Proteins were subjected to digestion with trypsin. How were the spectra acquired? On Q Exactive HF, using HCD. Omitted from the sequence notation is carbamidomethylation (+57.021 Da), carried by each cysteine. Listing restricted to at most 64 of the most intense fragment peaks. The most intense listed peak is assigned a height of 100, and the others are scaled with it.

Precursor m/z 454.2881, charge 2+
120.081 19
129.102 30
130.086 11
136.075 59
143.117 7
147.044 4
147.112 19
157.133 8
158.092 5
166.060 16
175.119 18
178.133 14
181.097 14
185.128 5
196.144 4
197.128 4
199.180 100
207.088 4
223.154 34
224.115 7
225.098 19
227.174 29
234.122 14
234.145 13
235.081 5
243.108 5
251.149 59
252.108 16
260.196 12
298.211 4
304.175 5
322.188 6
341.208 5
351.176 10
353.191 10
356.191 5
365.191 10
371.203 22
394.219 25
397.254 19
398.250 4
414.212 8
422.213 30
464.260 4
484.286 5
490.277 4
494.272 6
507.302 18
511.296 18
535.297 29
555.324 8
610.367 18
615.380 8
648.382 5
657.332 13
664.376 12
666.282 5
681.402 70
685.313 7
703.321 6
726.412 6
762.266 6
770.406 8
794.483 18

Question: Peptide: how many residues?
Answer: Its length is 8 residues.

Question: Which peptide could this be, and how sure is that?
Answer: LLAVNHLK
Confidence: very high

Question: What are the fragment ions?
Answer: 129.10 [y1-H2O]; 130.09 [y1-NH3]; 147.11 [y1]; 199.18 [a2]; 227.17 [b2]; 260.20 [y2]; 298.21 [b3]; 341.21 [y6²⁺]; 351.18 [internal VNH]; 365.19 [internal NHL]; 397.25 [y3]; 422.21 [internal AVNH]; 464.26 [internal VNHL]; 494.27 [y4-NH3]; 511.30 [y4]; 610.37 [y5]; 648.38 [b6]; 664.38 [y6-NH3]; 681.40 [y6]; 794.48 [y7]

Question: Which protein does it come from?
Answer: HEAT repeat-containing protein 1 (Heatr1, G3X9B1), residues 496 to 503.

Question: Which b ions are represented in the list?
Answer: b2, b3 and b6.